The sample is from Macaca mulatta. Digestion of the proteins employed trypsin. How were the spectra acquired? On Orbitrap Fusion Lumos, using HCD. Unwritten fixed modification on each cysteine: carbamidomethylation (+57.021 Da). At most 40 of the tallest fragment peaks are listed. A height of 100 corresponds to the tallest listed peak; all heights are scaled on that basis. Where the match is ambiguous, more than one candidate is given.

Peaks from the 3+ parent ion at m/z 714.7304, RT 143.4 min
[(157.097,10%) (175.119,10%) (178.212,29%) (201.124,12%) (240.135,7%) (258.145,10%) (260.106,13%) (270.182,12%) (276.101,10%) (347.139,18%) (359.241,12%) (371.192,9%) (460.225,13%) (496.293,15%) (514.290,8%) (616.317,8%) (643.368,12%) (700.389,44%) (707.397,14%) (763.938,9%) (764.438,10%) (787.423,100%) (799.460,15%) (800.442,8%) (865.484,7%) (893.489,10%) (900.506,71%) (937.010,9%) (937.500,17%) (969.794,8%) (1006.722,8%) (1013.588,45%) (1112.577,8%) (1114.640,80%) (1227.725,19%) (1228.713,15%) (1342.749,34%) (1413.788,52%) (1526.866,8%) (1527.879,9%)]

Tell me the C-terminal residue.
Arginine (R).

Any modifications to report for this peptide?
None.

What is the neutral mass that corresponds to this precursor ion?
2141.169 Da, which is the difference m/z − 1.00728 multiplied by 3.

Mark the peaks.
| m/z | ion |
|---|---|
| 787.423 | y7 |
| 1114.640 | y10 |
| 900.506 | y8 |
| 1413.788 | y13 |
| 1013.588 | y9 |
| 700.389 | y6 |
| 1342.749 | y12 |
| 1227.725 | y11 |
| 347.139 | int SGMA |
| 799.460 | y15++ |
| 707.397 | y13++ |
| 260.106 | int GMA |
| 201.124 | int LS |
| 359.241 | y3 |
| 643.368 | y5 |
| 270.182 | b3 |
| 157.097 | b2 |
| 258.145 | int GLS |
| 764.438 | y14++ iso1 |
| 893.489 | y17++ |
| 276.101 | int SGM |
| 175.119 | y1 |
| 763.938 | y14++ |
| 937.010 | y18++ |
| 1527.879 | y14 iso1 |
| 371.192 | int AIAD |
| 616.317 | b7 |
| 1526.866 | y14 |
| 800.442 | b9 |
| 240.135 | int GLS-H2O |

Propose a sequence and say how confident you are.
VGLSGMAIADITLLSGFHALR
Match confidence: very strong, 99%